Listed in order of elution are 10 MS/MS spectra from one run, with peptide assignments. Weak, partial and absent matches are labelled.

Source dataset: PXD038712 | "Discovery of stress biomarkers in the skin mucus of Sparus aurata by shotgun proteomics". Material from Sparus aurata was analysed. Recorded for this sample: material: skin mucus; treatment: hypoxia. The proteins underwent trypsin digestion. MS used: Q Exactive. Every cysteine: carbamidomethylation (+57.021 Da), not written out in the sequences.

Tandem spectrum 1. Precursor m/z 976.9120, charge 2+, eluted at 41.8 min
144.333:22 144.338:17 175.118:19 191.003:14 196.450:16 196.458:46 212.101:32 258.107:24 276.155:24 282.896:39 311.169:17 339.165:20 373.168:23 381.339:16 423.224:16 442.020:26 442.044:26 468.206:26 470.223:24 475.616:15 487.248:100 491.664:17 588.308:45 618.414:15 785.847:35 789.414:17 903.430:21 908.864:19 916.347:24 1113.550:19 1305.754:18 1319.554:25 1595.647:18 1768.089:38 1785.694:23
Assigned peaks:
y1 175.118
b4 373.168
Match: DLGSEEDLACPQGMMGSR
Estimated probability: 45%
Neutral mass: 1951.809 Da

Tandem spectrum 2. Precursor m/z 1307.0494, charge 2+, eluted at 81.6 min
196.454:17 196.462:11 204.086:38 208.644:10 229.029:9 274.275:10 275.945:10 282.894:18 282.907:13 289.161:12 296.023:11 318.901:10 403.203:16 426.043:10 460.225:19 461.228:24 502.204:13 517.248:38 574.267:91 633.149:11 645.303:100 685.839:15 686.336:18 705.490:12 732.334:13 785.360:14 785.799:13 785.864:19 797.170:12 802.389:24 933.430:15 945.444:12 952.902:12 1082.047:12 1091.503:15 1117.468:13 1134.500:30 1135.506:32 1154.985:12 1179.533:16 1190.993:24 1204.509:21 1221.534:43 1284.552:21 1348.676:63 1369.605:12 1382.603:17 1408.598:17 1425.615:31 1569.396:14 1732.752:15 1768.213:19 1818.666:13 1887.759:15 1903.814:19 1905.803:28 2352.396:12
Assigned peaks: none
Match: no confident match
Neutral mass: 2612.084 Da

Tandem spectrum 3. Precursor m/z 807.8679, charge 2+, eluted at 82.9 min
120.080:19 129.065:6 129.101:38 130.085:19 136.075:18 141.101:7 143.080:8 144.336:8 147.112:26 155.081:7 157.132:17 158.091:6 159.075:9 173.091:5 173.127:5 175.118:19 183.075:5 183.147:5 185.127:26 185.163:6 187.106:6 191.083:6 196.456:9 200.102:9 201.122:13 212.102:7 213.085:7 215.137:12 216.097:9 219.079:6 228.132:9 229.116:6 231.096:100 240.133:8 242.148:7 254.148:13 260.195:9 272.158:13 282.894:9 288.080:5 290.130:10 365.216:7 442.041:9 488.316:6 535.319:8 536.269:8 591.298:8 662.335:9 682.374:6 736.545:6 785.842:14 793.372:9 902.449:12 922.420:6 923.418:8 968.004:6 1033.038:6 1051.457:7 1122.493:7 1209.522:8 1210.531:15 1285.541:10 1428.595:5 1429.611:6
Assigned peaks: none
Match: unknown
Neutral mass: 1613.721 Da
Part of the spectrum fits: IASMSAEEMASDELK, 2+, precursor 806.36. Ions: y1 147.112, b2 185.127, y2 260.195, b3 272.158, y5 591.298, y6 662.335, y7 793.372, y8 922.420, y9 1051.457, y10 1122.493

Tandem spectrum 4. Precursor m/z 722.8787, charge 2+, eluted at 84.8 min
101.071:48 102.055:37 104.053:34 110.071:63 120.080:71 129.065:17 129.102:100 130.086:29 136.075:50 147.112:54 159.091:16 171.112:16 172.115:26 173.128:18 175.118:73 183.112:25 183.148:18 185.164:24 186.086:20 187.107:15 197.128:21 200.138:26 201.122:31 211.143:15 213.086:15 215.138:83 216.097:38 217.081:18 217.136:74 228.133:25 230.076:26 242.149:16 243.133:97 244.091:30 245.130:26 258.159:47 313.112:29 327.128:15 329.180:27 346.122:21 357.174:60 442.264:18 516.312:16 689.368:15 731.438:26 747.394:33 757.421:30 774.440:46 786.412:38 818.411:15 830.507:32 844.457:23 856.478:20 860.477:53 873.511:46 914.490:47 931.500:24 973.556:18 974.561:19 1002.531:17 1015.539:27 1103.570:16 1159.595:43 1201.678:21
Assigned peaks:
y1 175.118
y6 689.368
y7 818.411
y8 931.500
y9 1002.531
y10 1103.570
a2 129.102
Q immonium 101.071
E immonium 102.055
M immonium 104.053
Match: VGGQTALEMGLVNR
Estimated probability: 80%
Neutral mass: 1443.743 Da

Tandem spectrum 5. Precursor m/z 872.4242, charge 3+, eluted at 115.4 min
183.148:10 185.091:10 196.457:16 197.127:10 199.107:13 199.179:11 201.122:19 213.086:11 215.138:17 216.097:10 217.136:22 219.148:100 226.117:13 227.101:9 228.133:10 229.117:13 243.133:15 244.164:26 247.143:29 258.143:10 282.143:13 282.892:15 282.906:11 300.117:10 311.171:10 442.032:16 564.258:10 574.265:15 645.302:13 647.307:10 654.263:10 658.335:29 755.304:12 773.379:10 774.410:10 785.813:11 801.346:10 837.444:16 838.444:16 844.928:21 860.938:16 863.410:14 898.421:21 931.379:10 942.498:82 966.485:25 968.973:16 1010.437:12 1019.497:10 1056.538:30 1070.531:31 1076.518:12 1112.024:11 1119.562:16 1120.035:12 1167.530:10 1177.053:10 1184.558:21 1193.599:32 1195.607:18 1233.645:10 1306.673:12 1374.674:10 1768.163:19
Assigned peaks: none
Match: no confident match
Neutral mass: 2614.251 Da

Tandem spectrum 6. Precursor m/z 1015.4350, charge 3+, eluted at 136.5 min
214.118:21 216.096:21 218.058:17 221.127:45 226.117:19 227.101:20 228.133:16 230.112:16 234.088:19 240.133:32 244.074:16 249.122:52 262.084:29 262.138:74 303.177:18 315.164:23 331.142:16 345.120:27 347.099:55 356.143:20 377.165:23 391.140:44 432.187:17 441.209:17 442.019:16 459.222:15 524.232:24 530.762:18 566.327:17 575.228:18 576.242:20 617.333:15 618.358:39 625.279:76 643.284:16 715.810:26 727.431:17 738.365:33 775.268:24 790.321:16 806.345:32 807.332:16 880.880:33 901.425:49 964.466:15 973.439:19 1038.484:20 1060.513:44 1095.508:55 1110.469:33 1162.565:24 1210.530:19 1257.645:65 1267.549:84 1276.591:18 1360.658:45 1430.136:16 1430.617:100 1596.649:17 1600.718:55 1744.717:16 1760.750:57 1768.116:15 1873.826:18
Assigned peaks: none
Match: unassigned
Neutral mass: 3043.283 Da

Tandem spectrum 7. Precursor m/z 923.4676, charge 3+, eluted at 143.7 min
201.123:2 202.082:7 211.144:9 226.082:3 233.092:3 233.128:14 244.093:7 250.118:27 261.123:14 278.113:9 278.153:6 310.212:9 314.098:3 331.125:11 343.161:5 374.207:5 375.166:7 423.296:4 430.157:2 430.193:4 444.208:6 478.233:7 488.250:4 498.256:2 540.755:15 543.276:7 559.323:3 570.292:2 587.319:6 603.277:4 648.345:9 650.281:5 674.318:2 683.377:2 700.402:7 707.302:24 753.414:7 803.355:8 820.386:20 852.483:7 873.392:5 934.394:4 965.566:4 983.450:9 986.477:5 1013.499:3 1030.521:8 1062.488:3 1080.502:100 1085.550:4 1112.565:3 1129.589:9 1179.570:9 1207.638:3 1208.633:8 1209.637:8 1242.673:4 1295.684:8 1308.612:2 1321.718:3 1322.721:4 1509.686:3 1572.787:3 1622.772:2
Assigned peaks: none
Match: no peptide assigned
Neutral mass: 2767.381 Da

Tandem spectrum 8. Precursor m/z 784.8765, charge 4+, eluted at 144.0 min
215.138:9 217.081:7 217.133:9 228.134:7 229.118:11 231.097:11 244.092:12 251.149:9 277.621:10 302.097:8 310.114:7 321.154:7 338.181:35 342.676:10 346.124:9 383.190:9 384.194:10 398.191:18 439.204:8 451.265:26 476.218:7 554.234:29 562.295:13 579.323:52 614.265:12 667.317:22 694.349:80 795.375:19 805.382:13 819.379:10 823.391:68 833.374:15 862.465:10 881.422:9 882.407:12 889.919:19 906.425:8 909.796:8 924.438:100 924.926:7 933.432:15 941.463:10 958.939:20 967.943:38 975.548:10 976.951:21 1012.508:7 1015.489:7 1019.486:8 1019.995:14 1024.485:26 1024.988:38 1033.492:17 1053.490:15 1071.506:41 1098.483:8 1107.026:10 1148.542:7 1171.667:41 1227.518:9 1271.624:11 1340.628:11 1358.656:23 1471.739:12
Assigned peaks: none
Match: none found
Neutral mass: 3135.477 Da

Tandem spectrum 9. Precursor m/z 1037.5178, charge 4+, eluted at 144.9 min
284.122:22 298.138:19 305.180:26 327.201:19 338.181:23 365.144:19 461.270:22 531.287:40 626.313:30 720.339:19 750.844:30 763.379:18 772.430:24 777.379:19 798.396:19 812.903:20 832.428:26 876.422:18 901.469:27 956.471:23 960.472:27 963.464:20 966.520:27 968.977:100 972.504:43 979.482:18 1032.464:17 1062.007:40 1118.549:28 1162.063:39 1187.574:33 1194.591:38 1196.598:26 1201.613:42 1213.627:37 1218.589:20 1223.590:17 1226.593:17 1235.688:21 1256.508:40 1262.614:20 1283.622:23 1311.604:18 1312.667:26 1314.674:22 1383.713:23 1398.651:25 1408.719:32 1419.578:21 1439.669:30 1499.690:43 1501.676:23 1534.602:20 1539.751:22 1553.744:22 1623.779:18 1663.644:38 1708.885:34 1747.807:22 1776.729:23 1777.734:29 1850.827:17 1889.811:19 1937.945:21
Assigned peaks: none
Match: not identified
Neutral mass: 4146.042 Da

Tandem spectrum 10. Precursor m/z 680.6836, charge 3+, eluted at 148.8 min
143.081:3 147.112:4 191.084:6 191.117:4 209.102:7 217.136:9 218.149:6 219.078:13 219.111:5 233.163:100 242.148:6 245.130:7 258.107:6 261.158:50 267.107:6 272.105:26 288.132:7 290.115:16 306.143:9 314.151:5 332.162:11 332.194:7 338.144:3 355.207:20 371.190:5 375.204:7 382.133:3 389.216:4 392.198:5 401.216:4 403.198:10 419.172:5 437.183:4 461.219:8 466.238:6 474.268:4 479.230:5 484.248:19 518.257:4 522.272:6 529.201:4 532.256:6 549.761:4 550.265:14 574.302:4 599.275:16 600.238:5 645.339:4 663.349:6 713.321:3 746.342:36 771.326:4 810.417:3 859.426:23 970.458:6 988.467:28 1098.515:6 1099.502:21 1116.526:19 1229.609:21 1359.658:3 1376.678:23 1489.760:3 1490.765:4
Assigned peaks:
y1 147.112
y2 218.149
y3 355.207
y4 484.248
y5 599.275
y6 746.342
y7 859.426
y8 988.467
y9 1116.526
y10 1229.609
y11 1376.678
y12 1489.760
b2 261.158
b3 332.194
b5 550.265
b6 663.349
b7 810.417
y4-H2O 466.238
y8-H2O 970.458
y9-H2O 1098.515
y9-NH3 1099.502
y9-H2O++ 549.761
y11-NH3 1359.658
b4-H2O 401.216
b5-H2O 532.256
b6-H2O 645.339
a2 233.163
a5 522.272
int. SM-CO 191.084
int. FA-CO 191.117
int. HA 209.102
int. MI-CO 217.136
int. SM 219.078
int. FA 219.111
int. LQ 242.148
int. MI 245.130
int. QE 258.107
int. EH 267.107
int. ASM-H2O 272.105
int. FAS-H2O 288.132
int. ASM 290.115
int. FAS 306.143
int. SMI-H2O 314.151
int. SMI 332.162
int. EHA 338.144
int. LQE 371.190
int. DEH 382.133
int. FLQ 389.216
int. MIF 392.198
int. ASMI 403.198
int. FASM 437.183
int. SMIF 479.230
int. FLQE 518.257
int. FDEH 529.201
y12 13C 1490.765
Match: LFASMIFLQEIFDEHAK picked at isotope +1
Estimated probability: 90%
Mods: none; Neutral mass: 2039.029 Da (M+1 peak)